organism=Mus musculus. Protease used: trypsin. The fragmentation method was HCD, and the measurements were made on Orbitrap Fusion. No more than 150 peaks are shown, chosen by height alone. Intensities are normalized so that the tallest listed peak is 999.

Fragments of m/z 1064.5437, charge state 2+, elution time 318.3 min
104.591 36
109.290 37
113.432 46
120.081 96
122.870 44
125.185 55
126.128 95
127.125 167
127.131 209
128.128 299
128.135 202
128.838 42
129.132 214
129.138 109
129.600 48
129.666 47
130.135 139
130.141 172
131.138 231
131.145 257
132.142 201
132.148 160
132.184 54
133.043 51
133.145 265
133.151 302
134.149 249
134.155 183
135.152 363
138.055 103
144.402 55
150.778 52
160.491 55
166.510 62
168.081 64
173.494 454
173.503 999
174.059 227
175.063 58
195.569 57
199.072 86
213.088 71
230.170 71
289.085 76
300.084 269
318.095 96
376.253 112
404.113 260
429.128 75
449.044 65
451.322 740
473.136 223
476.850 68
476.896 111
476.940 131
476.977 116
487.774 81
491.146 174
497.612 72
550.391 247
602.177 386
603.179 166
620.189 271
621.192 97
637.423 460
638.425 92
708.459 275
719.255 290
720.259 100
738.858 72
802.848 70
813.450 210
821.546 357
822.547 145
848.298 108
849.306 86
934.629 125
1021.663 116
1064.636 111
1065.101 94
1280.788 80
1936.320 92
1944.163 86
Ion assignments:
451.322,y1
637.423,y3
602.177,b5-H2O
135.152,tag reporter
821.546,y5
133.151,tag reporter
128.128,tag reporter
719.255,b6
708.459,y4
620.189,b5
300.084,internal DDS-H2O
133.145,tag reporter
404.113,b3
131.145,tag reporter
134.149,tag reporter
550.391,y2
131.138,tag reporter
174.059,b1
473.136,b4-H2O
129.132,tag reporter
127.131,tag reporter
128.135,tag reporter
132.142,tag reporter
134.155,tag reporter
491.146,b4
130.141,tag reporter
127.125,tag reporter
603.179,b5-H2O M+1
132.148,tag reporter
822.547,y5 M+1
130.135,tag reporter
934.629,y6
1021.663,y7
129.138,tag reporter
848.298,b7
720.259,b6 M+1
621.192,b5 M+1
318.095,internal DDS
126.128,tag reporter
638.425,y3 M+1
849.306,b7 M+1
1280.788,y10
289.085,b2
175.063,b1 M+1
Putative peptide: (+42.01)-MDDSEVESTASILASVK(+304.21)
Confidence: 90%
Modified residues: acetylation on the N-terminus and a TMTpro tag on K17
Chemical formula: C83[13C]7H151N19[15N]2O35S
Error: +7.1 ppm
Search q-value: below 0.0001
Observed mass: 2127.073 Da
Order not shown by the fragments: S8-A10